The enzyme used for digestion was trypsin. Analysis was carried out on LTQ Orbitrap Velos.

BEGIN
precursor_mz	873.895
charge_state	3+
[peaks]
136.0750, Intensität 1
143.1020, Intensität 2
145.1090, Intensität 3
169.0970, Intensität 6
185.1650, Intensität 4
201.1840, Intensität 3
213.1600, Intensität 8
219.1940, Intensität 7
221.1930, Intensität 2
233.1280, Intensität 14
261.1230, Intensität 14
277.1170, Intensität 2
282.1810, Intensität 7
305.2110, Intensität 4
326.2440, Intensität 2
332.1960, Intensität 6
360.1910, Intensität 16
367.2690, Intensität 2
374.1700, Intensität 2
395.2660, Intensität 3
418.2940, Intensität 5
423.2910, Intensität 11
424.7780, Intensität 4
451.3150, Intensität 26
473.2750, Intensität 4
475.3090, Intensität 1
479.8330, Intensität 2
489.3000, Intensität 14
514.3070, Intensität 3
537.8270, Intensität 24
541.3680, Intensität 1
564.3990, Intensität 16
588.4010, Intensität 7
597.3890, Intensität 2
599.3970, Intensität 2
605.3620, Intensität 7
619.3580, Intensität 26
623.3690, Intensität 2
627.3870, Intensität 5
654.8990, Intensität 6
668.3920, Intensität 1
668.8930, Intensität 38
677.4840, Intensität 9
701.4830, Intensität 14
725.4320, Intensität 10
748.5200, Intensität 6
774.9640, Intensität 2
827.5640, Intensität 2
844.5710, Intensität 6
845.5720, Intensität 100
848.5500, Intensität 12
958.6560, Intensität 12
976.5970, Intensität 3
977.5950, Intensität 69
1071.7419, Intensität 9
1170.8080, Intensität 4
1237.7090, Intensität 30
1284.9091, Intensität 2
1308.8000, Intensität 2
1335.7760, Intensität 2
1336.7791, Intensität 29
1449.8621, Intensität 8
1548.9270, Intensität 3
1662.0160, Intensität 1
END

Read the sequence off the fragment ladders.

The precursor m/z of 873.895 at charge 3+ translates to a neutral mass of 2618.663 Da.

The y ladder begins at 19.018 (water plus a proton) and is read from the C-terminus:
y1 451.3150: +432.2972 = K(+304.21)
y2 564.3990: +113.0840 = L/I
y3 677.4840: +113.0850 = L/I
y4 748.5200: +71.0360 = A
y5 845.5720: +97.0520 = P
y6 958.6560: +113.0840 = L/I
y7 1071.7419: +113.0859 = L/I
y8 1170.8080: +99.0661 = V
From: last y ion; to: whole peptide (MH+); difference: 1448.86 = an unassigned stretch

b ions read from the N-terminal end; the starting point is a proton (1.007):
b1 418.2940: +417.2867 = L/I with the terminal +304.21
b3 588.4010: +170.1070 = perhaps A + V, or G + L/I (order unknown)
b4 701.4830: +113.0820 = L/I
b5 848.5500: +147.0670 = F
b6 977.5950: +129.0450 = E
b8 1237.7090: +260.1140 = perhaps L/I + M(+15.99), or P + Y (order unknown)
b9 1336.7791: +99.0701 = V
b10 1449.8621: +113.0830 = L/I
b11 1548.9270: +99.0649 = V
b12 1662.0160: +113.0890 = L/I

That gives [+304.2054]-L(170.1070 Da)LFE(260.1140 Da)VLVLLPALLK[+304.2054]; these steps do not settle the rest. Mass does not tell L from I, so L stands for either.

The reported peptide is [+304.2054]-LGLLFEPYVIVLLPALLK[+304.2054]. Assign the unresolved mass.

GL accounts for the 170.1070 gap (calc. 170.106).
PY accounts for the 260.1140 gap (calc. 260.116).
The peptide's calculated mass is 2618.664 Da.

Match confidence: almost certain, 99%
Peak annotations: 136.0750 imm(Y) | 169.0970 int. PA | 185.1650 int. VI-CO | 213.1600 int. VI | 233.1280 int. PY-CO | 261.1230 int. PY | 277.1170 int. FE | 282.1810 int. LPA | 305.2110 cleaved tag | 326.2440 int. IVL | 360.1910 int. PYV | 374.1700 int. FEP | 395.2660 int. LLPA | 418.2940 b1 | 423.2910 y5 2+ | 451.3150 y1 | 473.2750 int. PYVI | 479.8330 y6 2+ | 564.3990 y2 | 588.4010 b3 | 677.4840 y3 | 701.4830 b4 | 748.5200 y4 | 845.5720 y5 | 848.5500 b5 | 958.6560 y6 | 977.5950 b6 | 1071.7419 y7 | 1170.8080 y8 | 1237.7090 b8 | 1336.7791 b9 | 1449.8621 b10 | 1548.9270 b11 | 1662.0160 b12